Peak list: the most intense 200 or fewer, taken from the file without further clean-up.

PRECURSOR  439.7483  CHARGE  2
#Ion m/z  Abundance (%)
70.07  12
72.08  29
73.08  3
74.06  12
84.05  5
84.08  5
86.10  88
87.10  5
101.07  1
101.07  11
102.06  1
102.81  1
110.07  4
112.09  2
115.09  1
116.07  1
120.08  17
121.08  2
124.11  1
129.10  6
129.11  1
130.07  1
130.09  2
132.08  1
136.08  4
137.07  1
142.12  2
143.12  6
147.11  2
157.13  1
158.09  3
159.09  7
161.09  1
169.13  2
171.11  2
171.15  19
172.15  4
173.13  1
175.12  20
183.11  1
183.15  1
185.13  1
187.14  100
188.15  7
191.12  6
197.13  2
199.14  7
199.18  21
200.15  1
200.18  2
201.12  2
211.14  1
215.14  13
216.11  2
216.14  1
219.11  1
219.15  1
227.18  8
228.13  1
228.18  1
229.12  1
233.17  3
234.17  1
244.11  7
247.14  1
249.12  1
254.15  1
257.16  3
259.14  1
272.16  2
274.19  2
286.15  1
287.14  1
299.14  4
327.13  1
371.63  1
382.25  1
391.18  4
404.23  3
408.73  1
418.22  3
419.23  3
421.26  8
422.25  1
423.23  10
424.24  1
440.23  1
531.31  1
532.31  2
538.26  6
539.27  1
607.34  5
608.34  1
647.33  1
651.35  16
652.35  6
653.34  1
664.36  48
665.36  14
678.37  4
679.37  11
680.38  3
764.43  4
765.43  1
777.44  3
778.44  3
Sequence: TLGWFVR (confidence 0.99)
Modifications: none
Formula: C43H63N11O9
Calculated monoisotopic mass: 877.4810 Da
Error: +1.2 ppm
Intensity explained: 65%
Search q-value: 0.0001
Protein: FAD-binding domain protein (MXAN_4302, Q1D4E6)
Organism: Myxococcus xanthus
Precursor neutral mass: 877.482 Da
Order taken from the database: none
What each peak is:
- a2, 187.14
- imm L/I, 86.10
- y5, 664.36
- imm V, 72.08
- y1, 175.12
- imm F, 120.08
- y5 13C, 665.36
- b2, 215.14
- a1, 74.06
- y3, 421.26
- imm W, 159.09
- internal GW, 244.11
- a2 13C, 188.15
- internal LG-CO, 143.12
- y4, 607.34
- imm L/I 13C, 87.10
- internal GWF, 391.18
- y3-NH3, 404.23
- y2-NH3, 257.16
- imm V 13C, 73.08
- y1-NH3, 158.09
- y6, 777.44
- y6 13C, 778.44
- internal GW-CO, 216.11
- b2-H2O, 197.13
- y2, 274.19
- imm R-NH3, 112.09
- internal LG, 171.11
- b3, 272.16
- imm F 13C, 121.08
- internal FV-CO, 219.15
- internal FV, 247.14
- b3-H2O, 254.15
- y5-NH3, 647.33
- imm R, 129.11
- b2 13C, 216.14
- y4 13C, 608.34

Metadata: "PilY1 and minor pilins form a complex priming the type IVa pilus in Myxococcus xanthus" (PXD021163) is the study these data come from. Species of origin: Myxococcus xanthus DK 1622. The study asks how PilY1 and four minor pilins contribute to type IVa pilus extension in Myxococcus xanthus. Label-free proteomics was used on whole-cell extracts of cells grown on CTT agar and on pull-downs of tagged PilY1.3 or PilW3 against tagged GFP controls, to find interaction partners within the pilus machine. Sample details: strain: DK1622 derivative. Enzyme: trypsin. Instrument | Q Exactive.